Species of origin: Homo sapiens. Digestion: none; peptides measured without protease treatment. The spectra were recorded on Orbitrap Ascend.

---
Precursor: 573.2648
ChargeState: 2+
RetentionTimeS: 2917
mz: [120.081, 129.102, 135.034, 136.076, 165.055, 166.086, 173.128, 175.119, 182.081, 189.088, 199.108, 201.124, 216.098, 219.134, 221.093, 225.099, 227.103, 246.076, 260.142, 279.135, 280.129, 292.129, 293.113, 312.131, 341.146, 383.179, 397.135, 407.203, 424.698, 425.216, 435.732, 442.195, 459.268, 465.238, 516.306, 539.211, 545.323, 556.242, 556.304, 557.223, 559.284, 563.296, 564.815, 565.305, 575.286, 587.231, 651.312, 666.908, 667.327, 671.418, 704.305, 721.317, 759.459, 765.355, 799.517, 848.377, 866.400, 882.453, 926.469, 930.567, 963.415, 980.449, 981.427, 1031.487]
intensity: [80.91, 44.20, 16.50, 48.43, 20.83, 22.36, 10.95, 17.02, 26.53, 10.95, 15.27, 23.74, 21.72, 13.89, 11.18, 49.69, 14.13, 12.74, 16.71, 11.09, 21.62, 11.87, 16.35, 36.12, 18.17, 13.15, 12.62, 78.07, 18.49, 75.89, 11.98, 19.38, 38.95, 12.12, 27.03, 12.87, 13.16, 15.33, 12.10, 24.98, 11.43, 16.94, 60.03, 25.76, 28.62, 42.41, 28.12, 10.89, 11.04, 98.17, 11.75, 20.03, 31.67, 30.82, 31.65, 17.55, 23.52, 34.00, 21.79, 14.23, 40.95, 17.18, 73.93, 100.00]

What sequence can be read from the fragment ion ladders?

With a charge of 2+, the precursor at m/z 573.2648 amounts to 1144.515 Da as a neutral molecule.

The y ions, taken from the C-terminus, build up from water plus a proton (19.018):
y1 166.086: +147.068 = F
y2 280.129: +114.043 = N
y(n) 721.317: +441.188 = unidentified residues
End of the y ladder to MH+: 424.21 = unidentified residues

b ions read from the N-terminal end; the starting point is a proton (1.007):
b2 225.099: +224.092 = perhaps H + S (order unknown)
b3 312.131: +87.032 = S
b4 425.216: +113.085 = L/I
b6 651.312: +226.096 = perhaps E + P (order unknown)
b7 765.355: +114.043 = N
b8 866.400: +101.045 = T
b9 980.449: +114.049 = N
The whole peptide (MH+ - H2O) lies 147.06 above the last b ion, matching F

Partial sequence: {224.092}SL{226.096}NTNF. L is written for L/I.

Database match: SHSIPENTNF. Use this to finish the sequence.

224.092 Da is SH, whose residues add up to 224.091.
226.096 Da is PE, whose residues add up to 226.095.
Its calculated mass is 1144.515 Da, and the precursor gives 1144.515.

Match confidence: 99%
Peak identities: 120.081 [immonium F]; 407.203 [b4-H2O]; 425.216 [b4]; 225.099 [b2]; 963.415 [b9-NH3]; 312.131 [b3]; 765.355 [b7]; 651.312 [b6]; 866.400 [b8]; 166.086 [y1]; 280.129 [y2]; 721.317 [y6]; 442.195 [PENT internal]; 424.698 [b8-H2O²⁺]; 341.146 [PEN internal]; 980.449 [b9]; 383.179 [b7²⁺]